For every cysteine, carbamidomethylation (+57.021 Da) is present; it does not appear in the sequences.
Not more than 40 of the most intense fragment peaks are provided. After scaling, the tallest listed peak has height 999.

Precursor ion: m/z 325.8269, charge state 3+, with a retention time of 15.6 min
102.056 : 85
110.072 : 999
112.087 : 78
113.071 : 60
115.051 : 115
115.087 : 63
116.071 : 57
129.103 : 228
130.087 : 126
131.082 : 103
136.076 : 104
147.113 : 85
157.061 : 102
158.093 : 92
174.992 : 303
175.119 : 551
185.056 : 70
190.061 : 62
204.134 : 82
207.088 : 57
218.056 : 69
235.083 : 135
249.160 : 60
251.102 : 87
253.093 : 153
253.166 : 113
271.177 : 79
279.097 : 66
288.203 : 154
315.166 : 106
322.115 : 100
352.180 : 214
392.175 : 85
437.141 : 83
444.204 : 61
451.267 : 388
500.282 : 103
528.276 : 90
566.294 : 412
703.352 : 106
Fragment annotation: y1 +R at 175.119 | y2 +L at 288.203 | y3 +Y at 451.267 | y4 +D at 566.294 | y5 +H at 703.352 | y5²⁺ at 352.180 | y1-NH3 at 158.093 | y2-NH3 at 271.177 | y7-NH3²⁺ at 444.204 | a2 at 131.082 | internal DY-CO at 251.102 | internal HD at 253.093 | internal DY at 279.097 | Imm-H at 110.072 | Imm-R-NH3 at 112.087 | Imm-Y at 136.076
Proposed peptide: ASNHDYLR (0.99)
Modifications: none
Molecular formula: C41H62N14O14
Bonds covered: 5 of 7
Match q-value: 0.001
Observed mass: 974.459 Da

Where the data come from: Cleaved with trypsin. Spectrometer: Q Exactive.